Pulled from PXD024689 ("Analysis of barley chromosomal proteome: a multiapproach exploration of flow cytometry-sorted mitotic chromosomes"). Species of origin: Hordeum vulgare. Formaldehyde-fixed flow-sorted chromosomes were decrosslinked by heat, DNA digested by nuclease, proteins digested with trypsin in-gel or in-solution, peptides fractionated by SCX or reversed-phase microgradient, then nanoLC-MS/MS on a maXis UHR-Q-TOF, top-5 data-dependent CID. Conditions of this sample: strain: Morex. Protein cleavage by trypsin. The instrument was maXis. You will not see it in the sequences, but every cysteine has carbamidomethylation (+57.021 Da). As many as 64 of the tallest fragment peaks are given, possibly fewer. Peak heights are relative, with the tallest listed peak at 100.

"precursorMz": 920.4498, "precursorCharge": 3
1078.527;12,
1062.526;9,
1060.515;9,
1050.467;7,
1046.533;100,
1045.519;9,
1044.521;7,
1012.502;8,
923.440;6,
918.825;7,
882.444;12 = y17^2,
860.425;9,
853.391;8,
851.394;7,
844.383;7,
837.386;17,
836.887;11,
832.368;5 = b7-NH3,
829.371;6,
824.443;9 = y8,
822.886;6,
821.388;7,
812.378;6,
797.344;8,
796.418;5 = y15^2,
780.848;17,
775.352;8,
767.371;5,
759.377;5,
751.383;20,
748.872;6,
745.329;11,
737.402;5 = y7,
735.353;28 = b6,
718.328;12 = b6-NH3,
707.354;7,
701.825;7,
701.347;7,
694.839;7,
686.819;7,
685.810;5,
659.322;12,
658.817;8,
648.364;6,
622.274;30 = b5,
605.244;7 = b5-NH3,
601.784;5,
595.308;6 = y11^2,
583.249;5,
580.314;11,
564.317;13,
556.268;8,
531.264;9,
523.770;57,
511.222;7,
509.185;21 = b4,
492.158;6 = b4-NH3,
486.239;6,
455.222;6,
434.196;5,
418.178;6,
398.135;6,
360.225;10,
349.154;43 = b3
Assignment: NAYCLLNFGDSITTDHISPAGSIHR, probability 90%
Mods: only the fixed ones
Elemental formula: C119H183N35O39S
Theoretical neutral mass: 2758.3133 Da
Intensity explained: 25%
Cleavages seen: 9 of 24
Precursor neutral mass: 2758.328 Da
Stretches of unproven order: N1-Y3, N7-F8, G9-D10, S11-T14, D15-I17, P19-R25